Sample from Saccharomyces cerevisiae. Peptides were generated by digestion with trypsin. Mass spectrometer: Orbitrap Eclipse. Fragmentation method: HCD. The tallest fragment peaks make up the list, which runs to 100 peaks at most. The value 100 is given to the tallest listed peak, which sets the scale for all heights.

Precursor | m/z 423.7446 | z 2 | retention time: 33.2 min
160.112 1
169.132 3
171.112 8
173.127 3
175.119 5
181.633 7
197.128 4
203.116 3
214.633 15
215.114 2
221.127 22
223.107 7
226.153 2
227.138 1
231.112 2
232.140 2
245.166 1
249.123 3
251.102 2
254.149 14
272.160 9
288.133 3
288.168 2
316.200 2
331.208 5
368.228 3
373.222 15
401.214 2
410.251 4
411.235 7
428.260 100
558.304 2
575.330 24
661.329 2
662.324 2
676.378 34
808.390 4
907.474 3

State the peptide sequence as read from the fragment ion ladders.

The precursor appears at m/z 423.7446 with charge 2+; its neutral mass is 845.475 Da.

The y series is read from the C-terminus and starts from water plus a proton (19.018):
y1 175.119: +156.101 = R
y2 232.140: +57.021 = G
y3 331.208: +99.068 = V
y4 428.260: +97.052 = P
y5 575.330: +147.070 = F
y6 676.378: +101.048 = T
From the last y ion up to MH+: 170.10 = a gap that may be A + V, or G + L/I (this step gives no order)

With a proton (1.007) as the starting point, the b ladder from the N-terminus reads:
b2 171.112: +170.105 = a gap that may be A + V, or G + L/I (this step gives no order)
b3 272.160: +101.048 = T

Combined: <gap 170.105>TFPVGR. These steps give only the mass of each gap.

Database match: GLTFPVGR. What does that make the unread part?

170.105: GL, 170.106 by calculation
The peptide's calculated mass is 845.476 Da.

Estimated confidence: 99%
Fragment ions: internal PV-CO at 169.13 | b2 at 171.11 | y1 at 175.12 | internal PV at 197.13 | y4^2 at 214.63 | y2-NH3 at 215.11 | internal TF-CO at 221.13 | internal TF-H2O at 231.11 | y2 at 232.14 | internal TF at 249.12 | b3-H2O at 254.15 | b3 at 272.16 | y5^2 at 288.17 | y3 at 331.21 | b4-H2O at 401.21 | y4-H2O at 410.25 | y4-NH3 at 411.24 | y4 at 428.26 | y5-NH3 at 558.30 | y5 at 575.33 | y6 at 676.38